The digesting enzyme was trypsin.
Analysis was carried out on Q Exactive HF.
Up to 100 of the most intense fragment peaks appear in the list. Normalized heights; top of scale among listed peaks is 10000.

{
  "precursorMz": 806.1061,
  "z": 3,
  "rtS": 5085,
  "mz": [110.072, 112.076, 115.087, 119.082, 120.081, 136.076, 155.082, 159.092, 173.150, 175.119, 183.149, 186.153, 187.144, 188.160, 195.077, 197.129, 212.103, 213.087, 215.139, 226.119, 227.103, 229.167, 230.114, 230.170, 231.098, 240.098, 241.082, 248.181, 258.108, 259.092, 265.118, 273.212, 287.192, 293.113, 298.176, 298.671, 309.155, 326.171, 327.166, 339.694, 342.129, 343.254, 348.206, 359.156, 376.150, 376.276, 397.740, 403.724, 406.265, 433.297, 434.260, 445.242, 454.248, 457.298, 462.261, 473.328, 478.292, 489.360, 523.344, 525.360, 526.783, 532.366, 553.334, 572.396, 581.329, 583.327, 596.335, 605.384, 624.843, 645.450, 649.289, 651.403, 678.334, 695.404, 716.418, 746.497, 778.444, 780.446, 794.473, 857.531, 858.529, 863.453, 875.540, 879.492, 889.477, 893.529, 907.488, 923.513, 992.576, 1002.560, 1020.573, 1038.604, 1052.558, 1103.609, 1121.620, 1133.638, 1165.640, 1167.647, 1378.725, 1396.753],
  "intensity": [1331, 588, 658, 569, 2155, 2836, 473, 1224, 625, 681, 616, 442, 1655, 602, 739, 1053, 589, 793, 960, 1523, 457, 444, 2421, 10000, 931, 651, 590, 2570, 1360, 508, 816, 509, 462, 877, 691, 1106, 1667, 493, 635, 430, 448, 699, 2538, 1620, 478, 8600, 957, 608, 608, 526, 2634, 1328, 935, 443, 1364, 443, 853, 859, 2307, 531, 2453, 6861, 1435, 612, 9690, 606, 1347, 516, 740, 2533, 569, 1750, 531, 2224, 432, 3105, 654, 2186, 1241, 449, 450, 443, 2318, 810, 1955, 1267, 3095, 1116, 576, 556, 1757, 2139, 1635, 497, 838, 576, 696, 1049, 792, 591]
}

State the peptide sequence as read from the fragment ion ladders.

Neutral mass 2415.296 Da (precursor m/z 806.1061, 3+).

y ions in order from the C-terminus, measured from water plus a proton (19.018):
y1 376.276: +357.258 = K(+229.16)
y2 523.344: +147.068 = F
y3 651.403: +128.059 = Q
y4 780.446: +129.043 = E
y5 893.529: +113.083 = L/I
The last y ion falls 1522.77 short of MH+, which corresponds to an open gap

For the b series, read from the N-terminus and start from a proton (1.007):
b ion 596.335: +595.328 = an open gap
b ion 695.404: +99.069 = V
b ion 794.473: +99.069 = V
b ion 923.513: +129.040 = E
b ion 1052.558: +129.045 = E
b ion 1165.640: +113.082 = L/I

Across the two ladders, b 1165.640 to the complement of y 893.529: 358.14 = an open gap

Result: [595.328 Da]VVEEL[358.14 Da]LEQFK[TMT6plex], incomplete where a mass is shown. Mass does not tell L from I, so L stands for either.

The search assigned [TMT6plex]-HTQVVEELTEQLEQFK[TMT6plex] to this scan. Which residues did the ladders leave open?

[TMT6plex]-HTQ accounts for the 595.328 gap (calc. 595.328).
TEQ accounts for the 358.14 gap (calc. 358.149).
Whole peptide: calculated 2415.305 Da, measured 2415.296.

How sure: confident
Annotated peaks: 110.072: immonium H, 120.081: immonium F, 230.170: intact tag, 298.671: b3++, 339.694: b4-NH3++, 348.206: b4++, 359.156: int. TEQ, 376.276: y1+, 397.740: b5++, 462.261: b6++, 523.344: y2+, 526.783: b7++, 583.327: b8++, 596.335: b3+, 624.843: b9-H2O++, 651.403: y3+, 695.404: b4+, 780.446: y4+, 794.473: b5+, 893.529: y5+, 923.513: b6+, 1052.558: b7+, 1165.640: b8+